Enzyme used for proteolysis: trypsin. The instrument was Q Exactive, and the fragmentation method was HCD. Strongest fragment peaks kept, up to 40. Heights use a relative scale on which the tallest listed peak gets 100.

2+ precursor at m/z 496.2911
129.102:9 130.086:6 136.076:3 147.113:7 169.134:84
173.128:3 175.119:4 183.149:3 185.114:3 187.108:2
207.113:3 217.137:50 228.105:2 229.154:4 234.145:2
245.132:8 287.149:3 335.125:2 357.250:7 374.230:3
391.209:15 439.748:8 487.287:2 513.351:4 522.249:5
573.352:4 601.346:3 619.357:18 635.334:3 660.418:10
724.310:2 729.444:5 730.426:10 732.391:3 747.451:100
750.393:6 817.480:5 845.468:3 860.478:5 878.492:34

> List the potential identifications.
LMSFRPIK (99%)

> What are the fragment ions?
mz,ion
129.102,y1-H2O
130.086,y1-NH3
147.113,y1
217.137,a2
245.132,b2
357.250,y3
374.230,y6²⁺
391.209,internal-SFR
439.748,y7²⁺
487.287,precursor-H2O²⁺
513.351,y4
522.249,internal-MSFR
635.334,b5
660.418,y5
729.444,y6-H2O
730.426,y6-NH3
732.391,b6
747.451,y6
817.480,a7
845.468,b7
860.478,y7-H2O
878.492,y7

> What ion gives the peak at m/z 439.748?
Ion: y7²⁺. m/z: 439.748. Corresponds to the last 7 residues (MSFRPIK), charge 2+.

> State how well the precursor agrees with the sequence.
Expected m/z 496.2915; deviation -0.8 ppm.

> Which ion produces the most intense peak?
The identity of the m/z 747.451 peak is y6: the last 6 residues (SFRPIK), charge 1+.